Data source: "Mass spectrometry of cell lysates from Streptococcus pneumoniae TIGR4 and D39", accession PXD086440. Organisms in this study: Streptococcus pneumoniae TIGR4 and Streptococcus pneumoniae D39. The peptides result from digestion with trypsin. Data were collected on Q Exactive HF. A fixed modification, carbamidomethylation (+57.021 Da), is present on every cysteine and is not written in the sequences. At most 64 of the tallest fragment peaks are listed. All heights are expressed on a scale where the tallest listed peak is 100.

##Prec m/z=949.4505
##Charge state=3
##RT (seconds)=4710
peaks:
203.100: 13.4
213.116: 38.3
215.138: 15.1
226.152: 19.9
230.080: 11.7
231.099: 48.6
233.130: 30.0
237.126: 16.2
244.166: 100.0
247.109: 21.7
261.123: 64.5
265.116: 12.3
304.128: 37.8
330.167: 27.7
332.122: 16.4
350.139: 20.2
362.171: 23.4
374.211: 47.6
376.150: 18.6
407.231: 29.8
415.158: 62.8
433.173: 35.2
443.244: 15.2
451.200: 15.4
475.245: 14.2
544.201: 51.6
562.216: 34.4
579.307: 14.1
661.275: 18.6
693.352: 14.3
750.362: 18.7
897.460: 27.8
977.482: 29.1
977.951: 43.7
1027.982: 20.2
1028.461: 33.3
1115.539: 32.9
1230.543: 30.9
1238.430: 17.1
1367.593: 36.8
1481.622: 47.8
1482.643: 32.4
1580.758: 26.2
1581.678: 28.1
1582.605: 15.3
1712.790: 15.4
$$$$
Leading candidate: EGYTEVITPYIVNHDSMFGTGQYPK (prob. 90%)
Calculated mass: 2845.3269 Da
Precursor mass error: +1.0 ppm
Intensity explained: 38%
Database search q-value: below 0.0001
From protein: Serine--tRNA ligase (serS, Q04M63)
Organism: Streptococcus pneumoniae
Precursor neutral mass: 2845.330 Da
Order taken from the database: E1-Y3, T4-I7, T8-V12, S16-M17, F18-G19, T20-Q22, P24-K25
Peak identities: y2 244.166, y13 1481.622, y12 1367.593, b4-H2O 433.173, b5-H2O 562.216, y10 1115.539, y11 1230.543, y3 407.231, y8 897.460, internal-TEV 330.167, internal-TPY 362.171, y18²⁺ 1027.982, b3 350.139, b6-H2O 661.275, b3-H2O 332.122, y6 693.352